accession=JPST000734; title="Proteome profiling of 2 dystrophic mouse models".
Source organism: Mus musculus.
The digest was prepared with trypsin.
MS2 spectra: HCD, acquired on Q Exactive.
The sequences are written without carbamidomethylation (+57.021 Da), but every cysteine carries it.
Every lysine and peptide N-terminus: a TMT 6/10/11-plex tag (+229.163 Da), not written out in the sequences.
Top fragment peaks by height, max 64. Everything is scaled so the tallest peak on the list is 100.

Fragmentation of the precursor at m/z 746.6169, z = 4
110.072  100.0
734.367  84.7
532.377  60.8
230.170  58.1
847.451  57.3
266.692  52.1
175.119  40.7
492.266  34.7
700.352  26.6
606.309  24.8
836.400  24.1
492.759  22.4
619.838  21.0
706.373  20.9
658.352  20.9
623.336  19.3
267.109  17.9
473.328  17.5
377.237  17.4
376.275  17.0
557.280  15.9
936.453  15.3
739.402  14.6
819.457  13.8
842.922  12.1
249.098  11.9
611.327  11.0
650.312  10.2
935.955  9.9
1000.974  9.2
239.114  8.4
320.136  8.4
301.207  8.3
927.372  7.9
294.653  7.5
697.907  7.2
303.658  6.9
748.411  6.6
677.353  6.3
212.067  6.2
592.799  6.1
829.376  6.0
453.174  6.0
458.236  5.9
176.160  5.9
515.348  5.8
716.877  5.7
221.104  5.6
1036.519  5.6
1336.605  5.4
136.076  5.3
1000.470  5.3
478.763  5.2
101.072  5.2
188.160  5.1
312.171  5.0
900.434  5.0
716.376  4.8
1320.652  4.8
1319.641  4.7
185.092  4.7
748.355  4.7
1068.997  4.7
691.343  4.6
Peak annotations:
y1	175.12
y2	532.38
y2^2	266.69
y9^2	619.84
y10^2	677.35
y13^2	842.92
y14^2	900.43
y15^2	935.96
y16^2	1000.47
y17^2	1069.00
b1	377.24
b2	492.27
b3	606.31
b4	734.37
b5	847.45
b6^2	492.76
b7^2	557.28
b8^2	592.80
b9^2	650.31
y2-NH3	515.35
y9-NH3^2	611.33
a4	706.37
a5	819.46
internal HE-CO	239.11
internal HE-H2O	249.10
internal HE	267.11
internal HEAD	453.17
Imm-Q	101.07
Imm-H	110.07
intact tag	230.17
y15^2 isotope	936.45
y16^2 isotope	1000.97
Sequence: FDNQIHEADTTEDQSGATFDKR
Confidence in the match: confident
PTMs: only the fixed ones | Formula: C121[13C]8H197N33[15N]2O46 | Theoretical neutral mass: 2982.4361 Da | Mass error: +0.8 ppm | Backbone bonds with an ion: 13 of 21 | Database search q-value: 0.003 | Source protein: Sodium/potassium-transporting ATPase subunit alpha-2 (Atp1a2, Q6PIE5) | Position in protein: 391-412 | Precursor neutral mass: 2982.438 Da | Order not fixed by the main ion series: T10-E12, Q14-D20